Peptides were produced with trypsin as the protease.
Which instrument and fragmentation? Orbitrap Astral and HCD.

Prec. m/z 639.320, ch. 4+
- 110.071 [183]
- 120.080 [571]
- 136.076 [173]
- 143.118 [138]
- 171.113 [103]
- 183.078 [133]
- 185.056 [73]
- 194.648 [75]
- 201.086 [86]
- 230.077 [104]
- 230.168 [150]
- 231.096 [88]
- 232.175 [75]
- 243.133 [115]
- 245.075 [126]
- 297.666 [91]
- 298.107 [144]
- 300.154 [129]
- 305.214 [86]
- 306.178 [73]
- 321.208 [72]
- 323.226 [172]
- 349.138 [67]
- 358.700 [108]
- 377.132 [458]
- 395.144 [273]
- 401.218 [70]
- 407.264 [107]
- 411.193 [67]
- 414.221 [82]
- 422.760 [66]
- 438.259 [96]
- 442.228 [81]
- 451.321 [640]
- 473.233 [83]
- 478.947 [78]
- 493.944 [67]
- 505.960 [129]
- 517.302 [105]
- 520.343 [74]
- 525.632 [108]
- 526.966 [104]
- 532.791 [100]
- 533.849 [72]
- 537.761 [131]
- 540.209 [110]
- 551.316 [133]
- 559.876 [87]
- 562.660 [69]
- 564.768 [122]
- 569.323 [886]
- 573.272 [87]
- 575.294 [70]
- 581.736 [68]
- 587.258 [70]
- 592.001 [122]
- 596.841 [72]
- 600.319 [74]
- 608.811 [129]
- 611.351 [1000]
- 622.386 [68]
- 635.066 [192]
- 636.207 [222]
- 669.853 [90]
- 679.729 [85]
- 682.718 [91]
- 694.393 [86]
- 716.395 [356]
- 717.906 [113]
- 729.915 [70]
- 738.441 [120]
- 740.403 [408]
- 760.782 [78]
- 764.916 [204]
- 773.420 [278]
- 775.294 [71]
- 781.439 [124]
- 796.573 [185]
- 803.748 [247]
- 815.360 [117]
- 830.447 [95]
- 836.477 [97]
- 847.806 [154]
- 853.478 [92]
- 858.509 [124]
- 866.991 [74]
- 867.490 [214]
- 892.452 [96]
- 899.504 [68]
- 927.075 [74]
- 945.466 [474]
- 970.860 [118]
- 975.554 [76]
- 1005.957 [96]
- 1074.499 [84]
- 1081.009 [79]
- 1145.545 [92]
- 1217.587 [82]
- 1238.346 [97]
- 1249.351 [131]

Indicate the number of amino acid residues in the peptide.
It has 18 residues.

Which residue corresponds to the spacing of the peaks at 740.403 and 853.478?
The observed gap, 113.075, agrees with the residue mass of leucine or isoleucine (L/I), 113.084.

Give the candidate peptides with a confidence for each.
* [+304.2071]-TYFGGDEAAGLEADLEC[+57.0215]K[+304.2071], probability 0.99

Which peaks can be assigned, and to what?
- 120.080: immonium F
- 136.076: immonium Y
- 230.077: internal GGD
- 297.666: y2-NH3++
- 300.154: internal GLE
- 305.214: intact tag
- 306.178: y2++
- 451.321: y1
- 551.316: b2-H2O
- 569.323: b2
- 611.351: y2
- 635.066: prec-NH3++++
- 669.853: y9++
- 716.395: b3
- 740.403: y3
- 773.420: b4
- 830.447: b5
- 853.478: y4
- 945.466: b6
- 1074.499: b7
- 1145.545: b8

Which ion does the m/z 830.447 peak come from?
That peak, m/z 830.447, is b5: the first 5 residues (TYFGG), charge 1+.